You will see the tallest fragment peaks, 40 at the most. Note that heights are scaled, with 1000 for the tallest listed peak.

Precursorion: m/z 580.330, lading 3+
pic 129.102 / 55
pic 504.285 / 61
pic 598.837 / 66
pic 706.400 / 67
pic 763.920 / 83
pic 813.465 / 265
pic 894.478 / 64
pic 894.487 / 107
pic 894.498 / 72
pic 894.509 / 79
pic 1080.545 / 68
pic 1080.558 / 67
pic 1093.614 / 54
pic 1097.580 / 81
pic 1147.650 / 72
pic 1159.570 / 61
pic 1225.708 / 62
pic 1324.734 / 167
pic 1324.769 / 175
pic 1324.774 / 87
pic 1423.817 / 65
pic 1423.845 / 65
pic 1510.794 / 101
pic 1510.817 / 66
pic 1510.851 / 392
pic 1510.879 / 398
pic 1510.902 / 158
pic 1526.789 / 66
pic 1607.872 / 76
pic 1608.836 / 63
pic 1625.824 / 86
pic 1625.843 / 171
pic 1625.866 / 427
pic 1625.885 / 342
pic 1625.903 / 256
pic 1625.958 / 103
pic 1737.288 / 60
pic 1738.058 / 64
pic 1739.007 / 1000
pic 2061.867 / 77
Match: IDSVKVWPRRPTGEV
Confidence in the match: 0.90
Chemical formula: C78H127N23O22 | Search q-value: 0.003 | Protein: Alpha-2-HS-glycoprotein (AHSG, P12763) | Organism: Bos taurus | Observed mass: 1737.968 Da | Order taken from the database: W7-V15
Peak identities: 1097.580 y9, 598.837 y10^2+, 1324.734 y11, 1423.817 y12, 1510.851 y13, 504.285 y13^3+, 1625.885 y14, 813.465 y14^2+, 894.478 y8-17, 1080.558 y9-17, 1607.872 y14-18, 1608.836 y14-17

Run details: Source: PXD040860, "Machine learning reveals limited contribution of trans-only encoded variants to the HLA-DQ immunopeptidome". Sample organism: Homo sapiens. Experimental condition: run type: fraction series; strain: IHW09063; material: HLA-homozygous B lymphoblastoid cells; medium: RPMI with 15% fetal bovine serum and sodium pyruvate; extract: HLA-DQ-bound peptides (SPVL3 antibody affinity eluate); fraction: RP-HPLC fraction 20. Which protease was used? None; the peptides were measured undigested. Instrument | TripleTOF 5600.